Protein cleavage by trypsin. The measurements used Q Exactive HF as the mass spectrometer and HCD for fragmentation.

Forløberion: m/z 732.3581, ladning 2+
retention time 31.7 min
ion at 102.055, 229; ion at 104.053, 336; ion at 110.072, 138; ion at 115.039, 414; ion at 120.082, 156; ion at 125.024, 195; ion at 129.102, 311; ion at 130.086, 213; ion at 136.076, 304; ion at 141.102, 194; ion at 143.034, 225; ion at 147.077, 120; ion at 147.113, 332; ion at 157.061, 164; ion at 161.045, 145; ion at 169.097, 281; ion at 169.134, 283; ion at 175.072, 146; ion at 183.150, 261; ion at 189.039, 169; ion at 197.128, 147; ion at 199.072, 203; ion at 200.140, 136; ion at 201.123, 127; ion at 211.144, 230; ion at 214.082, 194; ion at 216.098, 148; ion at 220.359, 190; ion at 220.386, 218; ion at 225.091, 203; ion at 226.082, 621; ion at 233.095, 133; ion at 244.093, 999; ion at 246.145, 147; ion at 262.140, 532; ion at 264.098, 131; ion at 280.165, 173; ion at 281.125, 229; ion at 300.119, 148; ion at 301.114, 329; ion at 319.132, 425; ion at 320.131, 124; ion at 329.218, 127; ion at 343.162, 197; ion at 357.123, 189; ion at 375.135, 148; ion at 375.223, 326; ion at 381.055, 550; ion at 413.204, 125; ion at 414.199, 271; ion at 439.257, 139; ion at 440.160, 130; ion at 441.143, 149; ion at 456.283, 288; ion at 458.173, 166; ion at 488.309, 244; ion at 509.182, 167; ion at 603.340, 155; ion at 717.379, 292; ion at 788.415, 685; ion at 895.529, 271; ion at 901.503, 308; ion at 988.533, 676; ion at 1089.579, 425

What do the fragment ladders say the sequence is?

Precursor (2+) at m/z 732.3581: neutral mass 1462.702 Da.

Beginning at water plus a proton (19.018), read the y ions from the C-terminus:
y1 147.113: +128.095 = K
y2 262.140: +115.027 = D
y3 375.223: +113.083 = L/I
y4 488.309: +113.086 = L/I
y5 603.340: +115.031 = D
y6 717.379: +114.039 = N
y7 788.415: +71.036 = A
y8 901.503: +113.088 = L/I
y9 988.533: +87.030 = S
y10 1089.579: +101.046 = T
The gap from the last y ion to the whole peptide (MH+) is 374.13, which corresponds to residues not identified by this step

b ladder from the N-terminus, baseline proton = 1.007:
b2 244.093: +243.086 = a gap that fits D + Q, or E + N, or G + W (order open)
b3 375.135: +131.042 = M

That gives [243.086 Da]MTSLANDLLDK; these steps do not settle the rest. L = Leu or Ile.

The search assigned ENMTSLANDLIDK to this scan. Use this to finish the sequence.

Gap 243.086 -> EN (243.086)
Total: 1462.697 Da calculated, 1462.702 Da from the precursor.

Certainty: 99%
Ion assignments:
* 102.055 = a1
* 104.053 = imm. M
* 129.102 = y1-H2O
* 130.086 = y1-NH3
* 147.113 = y1
* 201.123 = SL internal
* 216.098 = a2
* 226.082 = b2-H2O
* 233.095 = MT internal
* 244.093 = b2
* 262.140 = y2
* 301.114 = AND internal
* 343.162 = NDL internal
* 357.123 = b3-H2O
* 375.135 = b3
* 375.223 = y3
* 414.199 = LAND internal
* 458.173 = b4-H2O
* 488.309 = y4
* 603.340 = y5
* 717.379 = y6
* 788.415 = y7
* 901.503 = y8
* 988.533 = y9
* 1089.579 = y10